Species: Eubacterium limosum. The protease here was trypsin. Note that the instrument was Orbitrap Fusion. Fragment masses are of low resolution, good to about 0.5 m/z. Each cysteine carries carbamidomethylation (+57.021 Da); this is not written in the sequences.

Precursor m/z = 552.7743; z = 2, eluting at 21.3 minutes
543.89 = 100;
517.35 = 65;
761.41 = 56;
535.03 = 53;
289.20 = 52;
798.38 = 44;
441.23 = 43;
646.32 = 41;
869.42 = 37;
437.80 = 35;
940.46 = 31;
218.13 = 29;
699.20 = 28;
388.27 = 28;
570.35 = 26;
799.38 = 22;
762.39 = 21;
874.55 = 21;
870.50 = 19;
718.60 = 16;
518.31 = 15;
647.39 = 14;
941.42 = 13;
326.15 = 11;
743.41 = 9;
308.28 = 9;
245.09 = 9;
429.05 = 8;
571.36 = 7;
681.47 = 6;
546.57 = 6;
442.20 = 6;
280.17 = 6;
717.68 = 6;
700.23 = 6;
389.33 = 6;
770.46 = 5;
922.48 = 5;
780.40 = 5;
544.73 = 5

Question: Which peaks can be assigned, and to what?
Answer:
y2: 218.13
y3: 289.20
b3-H2O: 326.15
y4: 388.27
y4 13C: 389.33
y8^2: 437.80
b4-H2O: 441.23
y5: 517.35
y5 13C: 518.31
parent-H2O^2: 543.89
b5-H2O: 570.35
b5-H2O 13C: 571.36
y6: 646.32
y6 13C: 647.39
b6-H2O: 699.20
b6-H2O 13C: 700.23
y7-H2O: 743.41
y7: 761.41
y7 13C: 762.39
b7-H2O: 798.38
b7-H2O 13C: 799.38
b8-H2O: 869.42
b8-H2O 13C: 870.50
y8: 874.55
b9-H2O: 940.46
b9-H2O 13C: 941.42

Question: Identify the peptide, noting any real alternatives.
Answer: ETLDEEVAAK
Confidence: 99%

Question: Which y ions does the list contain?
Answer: y2, y3, y4, y5, y6, y7 and y8.

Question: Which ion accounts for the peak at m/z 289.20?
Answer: The peak at m/z 289.20 is assigned to y3, which represents the last 3 residues (AAK), charge 1+.

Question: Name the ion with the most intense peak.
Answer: m/z 543.89 is parent-H2O^2: the whole peptide after loss of water.